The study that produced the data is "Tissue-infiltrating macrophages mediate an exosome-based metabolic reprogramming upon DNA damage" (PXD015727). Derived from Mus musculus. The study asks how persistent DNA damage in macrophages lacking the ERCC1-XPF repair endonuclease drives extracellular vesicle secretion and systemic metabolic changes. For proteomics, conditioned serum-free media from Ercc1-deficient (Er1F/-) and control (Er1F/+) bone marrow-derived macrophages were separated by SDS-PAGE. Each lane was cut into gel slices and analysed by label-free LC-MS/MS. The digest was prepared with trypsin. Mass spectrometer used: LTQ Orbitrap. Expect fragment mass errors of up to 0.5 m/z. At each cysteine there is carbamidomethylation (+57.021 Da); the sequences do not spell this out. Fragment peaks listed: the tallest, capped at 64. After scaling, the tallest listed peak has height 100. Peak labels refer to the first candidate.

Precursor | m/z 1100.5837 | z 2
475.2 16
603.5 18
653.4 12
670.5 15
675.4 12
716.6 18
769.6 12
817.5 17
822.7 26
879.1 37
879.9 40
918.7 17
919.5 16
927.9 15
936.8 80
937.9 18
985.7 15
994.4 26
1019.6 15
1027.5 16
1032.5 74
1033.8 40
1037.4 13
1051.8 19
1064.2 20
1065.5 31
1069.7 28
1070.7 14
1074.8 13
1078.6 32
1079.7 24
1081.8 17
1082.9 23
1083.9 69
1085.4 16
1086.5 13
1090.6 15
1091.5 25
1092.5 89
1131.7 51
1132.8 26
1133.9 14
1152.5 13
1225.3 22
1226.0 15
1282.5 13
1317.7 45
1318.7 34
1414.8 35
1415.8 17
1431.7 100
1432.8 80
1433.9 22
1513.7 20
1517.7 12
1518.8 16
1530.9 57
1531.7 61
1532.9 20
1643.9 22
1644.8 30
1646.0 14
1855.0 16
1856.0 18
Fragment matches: y12 at 1431.7, precursor-NH3 2+ at 1092.5, y16 2+ at 936.8, y12 isotope at 1432.8, y9 at 1032.5, y13 isotope at 1531.7, y13 at 1530.9, y10 at 1131.7, y11 at 1317.7, y15 2+ at 879.1, y11 isotope at 1318.7, b9 at 1069.7, y10 isotope at 1132.8, y14 2+ at 822.7, precursor-H2O 2+ at 1091.5, y14 at 1643.9, b16 isotope at 1856.0, y5 at 603.5, y6 or y12 2+ at 716.6, y7 at 817.5, y8 at 918.7, y4 at 475.2, b18 2+ at 1027.5, b16 at 1855.0, b6 at 670.5, b9 isotope at 1070.7, b11 at 1282.5, b6-NH3 at 653.4, b7 at 769.6
Possible sequences:
1. VNDDIIVNWVNTTLKEAQK (99%)
Elemental formula: C97H158N26O32
Monoisotopic mass: 2199.1535 Da
Mass error: -0.3 ppm
Matched intensity: 58%
Protein: Plastin-2 (Lcp1, Q61233)
Position in protein: 516-534
Observed mass: 2199.153 Da
Residues the ladder does not order: V1-D3, T13-L14, A17-Q18